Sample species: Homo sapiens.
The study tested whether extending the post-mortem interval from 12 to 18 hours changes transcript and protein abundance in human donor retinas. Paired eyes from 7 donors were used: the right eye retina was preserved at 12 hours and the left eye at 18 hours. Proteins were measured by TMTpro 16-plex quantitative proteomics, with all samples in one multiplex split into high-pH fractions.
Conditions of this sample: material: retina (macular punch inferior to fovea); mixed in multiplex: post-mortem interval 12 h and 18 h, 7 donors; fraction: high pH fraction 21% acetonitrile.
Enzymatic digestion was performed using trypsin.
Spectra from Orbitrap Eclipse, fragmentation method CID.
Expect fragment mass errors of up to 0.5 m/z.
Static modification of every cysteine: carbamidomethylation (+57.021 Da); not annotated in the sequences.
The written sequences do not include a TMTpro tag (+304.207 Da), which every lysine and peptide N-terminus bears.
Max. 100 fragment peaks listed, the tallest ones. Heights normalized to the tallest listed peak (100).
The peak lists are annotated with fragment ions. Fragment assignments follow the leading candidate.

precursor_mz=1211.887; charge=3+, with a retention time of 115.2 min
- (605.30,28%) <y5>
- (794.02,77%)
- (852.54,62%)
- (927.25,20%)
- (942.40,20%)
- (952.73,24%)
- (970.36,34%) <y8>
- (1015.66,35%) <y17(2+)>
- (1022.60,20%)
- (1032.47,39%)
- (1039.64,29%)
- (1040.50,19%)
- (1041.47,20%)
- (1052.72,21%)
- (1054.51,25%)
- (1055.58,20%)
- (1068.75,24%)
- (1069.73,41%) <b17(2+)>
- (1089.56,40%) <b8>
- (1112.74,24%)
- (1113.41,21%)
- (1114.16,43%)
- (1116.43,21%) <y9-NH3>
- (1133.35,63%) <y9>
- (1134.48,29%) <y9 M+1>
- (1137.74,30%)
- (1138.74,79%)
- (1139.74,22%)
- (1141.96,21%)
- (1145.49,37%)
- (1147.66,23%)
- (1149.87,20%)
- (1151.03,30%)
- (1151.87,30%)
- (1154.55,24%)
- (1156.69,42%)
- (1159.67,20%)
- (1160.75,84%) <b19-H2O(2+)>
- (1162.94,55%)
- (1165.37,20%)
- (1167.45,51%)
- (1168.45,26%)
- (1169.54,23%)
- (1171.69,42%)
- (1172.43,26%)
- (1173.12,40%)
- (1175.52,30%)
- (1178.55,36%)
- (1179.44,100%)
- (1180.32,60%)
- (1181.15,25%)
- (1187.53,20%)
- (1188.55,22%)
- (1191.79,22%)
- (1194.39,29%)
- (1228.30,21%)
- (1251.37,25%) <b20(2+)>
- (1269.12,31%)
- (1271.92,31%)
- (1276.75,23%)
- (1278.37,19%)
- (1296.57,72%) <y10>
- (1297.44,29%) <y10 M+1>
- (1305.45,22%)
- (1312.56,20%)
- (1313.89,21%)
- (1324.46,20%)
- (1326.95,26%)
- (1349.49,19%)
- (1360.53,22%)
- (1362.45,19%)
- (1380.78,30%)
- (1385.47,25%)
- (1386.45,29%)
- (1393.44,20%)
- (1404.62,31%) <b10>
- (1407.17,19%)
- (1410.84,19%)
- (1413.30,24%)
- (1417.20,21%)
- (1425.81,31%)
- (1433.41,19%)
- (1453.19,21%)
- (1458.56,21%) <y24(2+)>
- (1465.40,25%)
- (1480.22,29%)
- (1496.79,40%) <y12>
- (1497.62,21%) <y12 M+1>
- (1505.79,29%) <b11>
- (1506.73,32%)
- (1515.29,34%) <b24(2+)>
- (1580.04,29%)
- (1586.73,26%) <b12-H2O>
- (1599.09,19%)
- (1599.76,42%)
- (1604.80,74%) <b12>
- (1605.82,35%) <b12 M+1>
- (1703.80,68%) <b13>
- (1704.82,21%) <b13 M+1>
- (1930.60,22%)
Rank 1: GDPGSLEEWETVVGDDFSLYYDSYSVDER, 90%
PTMs: only the fixed ones
Chemical formula: C155[13C]7H230N34[15N]2O59
Theoretical neutral mass: 3632.6279 Da
Bonds covered: 11 of 28
Source protein: Histone-lysine N-methyltransferase EHMT2 (EHMT2, Q96KQ7)